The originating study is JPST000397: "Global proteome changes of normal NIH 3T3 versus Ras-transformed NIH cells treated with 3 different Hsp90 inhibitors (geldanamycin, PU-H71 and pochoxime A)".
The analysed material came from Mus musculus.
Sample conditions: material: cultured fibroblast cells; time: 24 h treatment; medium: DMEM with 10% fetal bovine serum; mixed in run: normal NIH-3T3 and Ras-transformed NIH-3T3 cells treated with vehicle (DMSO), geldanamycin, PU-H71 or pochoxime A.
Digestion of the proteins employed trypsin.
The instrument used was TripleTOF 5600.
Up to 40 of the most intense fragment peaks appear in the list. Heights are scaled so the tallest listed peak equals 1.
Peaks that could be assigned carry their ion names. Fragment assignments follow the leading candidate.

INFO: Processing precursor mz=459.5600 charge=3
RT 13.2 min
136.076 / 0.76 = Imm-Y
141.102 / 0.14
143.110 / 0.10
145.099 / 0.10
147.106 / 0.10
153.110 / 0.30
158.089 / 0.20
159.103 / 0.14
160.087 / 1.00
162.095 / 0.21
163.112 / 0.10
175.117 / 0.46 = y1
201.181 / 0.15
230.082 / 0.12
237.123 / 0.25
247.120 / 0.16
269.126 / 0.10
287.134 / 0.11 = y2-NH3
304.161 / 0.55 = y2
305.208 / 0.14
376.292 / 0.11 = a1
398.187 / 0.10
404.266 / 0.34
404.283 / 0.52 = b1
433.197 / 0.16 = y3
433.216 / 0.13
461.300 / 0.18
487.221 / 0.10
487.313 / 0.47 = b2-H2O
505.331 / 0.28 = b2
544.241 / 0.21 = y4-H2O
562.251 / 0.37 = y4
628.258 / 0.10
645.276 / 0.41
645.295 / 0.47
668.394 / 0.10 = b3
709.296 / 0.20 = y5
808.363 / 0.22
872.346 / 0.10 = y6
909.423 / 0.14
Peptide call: (+304.21)-VTYM(+15.99)EEER [0.99]
Modified residues: an iTRAQ 8-plex tag on the N-terminus and oxidation on M4; From protein: Heat shock 70 kDa protein 4 (Hspa4, Q61316); Organism: Mus musculus; Stretches of unproven order: none